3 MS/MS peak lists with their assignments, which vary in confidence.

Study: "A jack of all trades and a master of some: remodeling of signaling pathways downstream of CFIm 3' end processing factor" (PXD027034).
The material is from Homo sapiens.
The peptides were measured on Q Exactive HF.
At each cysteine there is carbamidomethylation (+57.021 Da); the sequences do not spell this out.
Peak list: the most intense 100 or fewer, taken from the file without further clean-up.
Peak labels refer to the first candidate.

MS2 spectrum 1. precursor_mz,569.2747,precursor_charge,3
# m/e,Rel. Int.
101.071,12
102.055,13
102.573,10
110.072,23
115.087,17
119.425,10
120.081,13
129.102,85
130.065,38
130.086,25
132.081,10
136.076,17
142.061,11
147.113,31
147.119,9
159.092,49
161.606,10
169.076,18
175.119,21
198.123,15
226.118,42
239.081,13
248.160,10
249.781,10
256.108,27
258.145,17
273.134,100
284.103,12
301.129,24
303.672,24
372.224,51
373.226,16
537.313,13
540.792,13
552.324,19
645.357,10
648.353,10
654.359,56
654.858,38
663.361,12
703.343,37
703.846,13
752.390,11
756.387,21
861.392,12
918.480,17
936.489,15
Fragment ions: none made
Possible peptides: no peptide assigned

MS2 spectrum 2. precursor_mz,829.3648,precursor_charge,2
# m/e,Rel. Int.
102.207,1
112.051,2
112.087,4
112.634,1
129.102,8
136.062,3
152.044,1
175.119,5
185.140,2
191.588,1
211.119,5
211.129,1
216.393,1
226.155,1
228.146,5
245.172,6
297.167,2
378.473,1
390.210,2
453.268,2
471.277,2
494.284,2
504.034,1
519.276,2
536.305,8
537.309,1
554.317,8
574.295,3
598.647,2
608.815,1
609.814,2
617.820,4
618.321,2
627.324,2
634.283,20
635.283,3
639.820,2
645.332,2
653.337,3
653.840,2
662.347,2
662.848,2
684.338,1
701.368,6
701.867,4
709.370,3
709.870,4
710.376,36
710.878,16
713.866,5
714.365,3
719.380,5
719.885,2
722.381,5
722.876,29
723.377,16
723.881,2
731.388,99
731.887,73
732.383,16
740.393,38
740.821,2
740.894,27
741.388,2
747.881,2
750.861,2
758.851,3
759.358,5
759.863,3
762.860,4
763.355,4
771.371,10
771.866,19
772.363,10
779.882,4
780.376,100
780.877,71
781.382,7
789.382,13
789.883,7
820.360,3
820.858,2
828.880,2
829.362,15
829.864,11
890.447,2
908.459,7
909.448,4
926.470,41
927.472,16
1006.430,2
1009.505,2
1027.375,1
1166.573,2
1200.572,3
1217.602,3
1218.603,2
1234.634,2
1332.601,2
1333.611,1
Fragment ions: imm R-NH3 = 112.087; y1 = 175.119; b2-NH3 = 211.119; b2 = 228.146; b3-H3PO4 = 297.167; y3 = 390.210; b4-H3PO4 = 453.268; y5 = 574.295; y6-H2O = 627.324; b5-H3PO4 = 634.283; b5-H3PO4 M+1 = 635.283; y6 = 645.332; parent-H3PO4++ = 780.376; parent-H3PO4++ M+1 = 780.877; parent-H3PO4++ M+2 = 781.382; parent-H2O++ = 820.360; parent-H2O++ M+1 = 820.858; parent++ = 829.362; parent++ M+1 = 829.864; y9-H2O = 908.459; y9-NH3 = 909.448; y9 = 926.470; y9 M+1 = 927.472; y10-H3PO4 = 1009.505; y12-H3PO4 = 1332.601; y12-H3PO4 M+1 = 1333.611
Possible peptides: {"ARS(ph)RT(ph)PPSAPSQSR": 0.90, "ARS(ph)RTPPS(ph)APSQSR": 0.05}
Same sequence; the site is what is uncertain.
Modified residues: phosphorylation on S3 and phosphorylation on T5; Intensity explained: 37%; Order not fixed by the main ion series: A1-R2, S3-T5, P6-S8, P10-S11, Q12-S13

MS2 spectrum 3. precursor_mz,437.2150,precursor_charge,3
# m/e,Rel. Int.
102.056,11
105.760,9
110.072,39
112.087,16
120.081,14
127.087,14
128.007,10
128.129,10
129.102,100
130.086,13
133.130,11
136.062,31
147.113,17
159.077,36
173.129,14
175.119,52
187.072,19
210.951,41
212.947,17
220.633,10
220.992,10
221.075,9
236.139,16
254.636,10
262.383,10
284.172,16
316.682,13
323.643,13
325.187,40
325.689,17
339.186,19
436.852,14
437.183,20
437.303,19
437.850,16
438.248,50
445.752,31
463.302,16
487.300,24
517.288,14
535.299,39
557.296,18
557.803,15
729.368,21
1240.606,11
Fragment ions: none made
Possible peptides: unidentified